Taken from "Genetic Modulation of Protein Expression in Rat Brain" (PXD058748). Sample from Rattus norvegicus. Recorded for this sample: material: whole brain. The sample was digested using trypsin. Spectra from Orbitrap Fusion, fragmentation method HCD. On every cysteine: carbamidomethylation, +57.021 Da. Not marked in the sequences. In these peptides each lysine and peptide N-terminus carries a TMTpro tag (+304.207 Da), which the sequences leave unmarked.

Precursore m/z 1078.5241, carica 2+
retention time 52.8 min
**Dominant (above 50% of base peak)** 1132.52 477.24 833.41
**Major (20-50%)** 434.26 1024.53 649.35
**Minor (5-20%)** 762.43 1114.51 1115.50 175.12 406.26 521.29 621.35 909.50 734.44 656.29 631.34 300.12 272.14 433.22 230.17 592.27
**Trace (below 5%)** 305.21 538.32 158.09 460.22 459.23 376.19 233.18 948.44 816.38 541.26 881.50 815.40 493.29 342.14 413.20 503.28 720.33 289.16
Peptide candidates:
1) ESQLFDPSDLQDTSNR: 99%
Chemical formula: C84[13C]7H143N23[15N]2O35
Calculated mass: 2155.0354 Da
Precursor error: -0.8 ppm
Intensity explained: 95%
Taxon: Rattus norvegicus
Precursor neutral mass: 2155.034 Da
Residues the ladder does not order: P7-S8
Labelled peaks: {"158.09": "y1-NH3", "175.12": "y1", "272.14": "y2-NH3", "289.16": "y2", "300.12": "DPS internal", "305.21": "tag ion", "376.19": "y3", "406.26": "a1", "413.20": "PSDL internal", "434.26": "b1", "459.23": "y4-H2O", "460.22": "y4-NH3", "477.24": "y4", "493.29": "a2", "503.28": "b2-H2O", "521.29": "b2", "541.26": "PSDLQ internal", "592.27": "y5", "621.35": "a3", "631.34": "b3-H2O", "649.35": "b3", "656.29": "PSDLQD internal", "720.33": "y6", "734.44": "a4", "762.43": "b4", "815.40": "y7-H2O", "816.38": "y7-NH3", "833.41": "y7", "881.50": "a5", "909.50": "b5", "948.44": "y8", "1024.53": "b6", "1114.51": "y10-H2O", "1115.50": "y10-NH3", "1132.52": "y10"}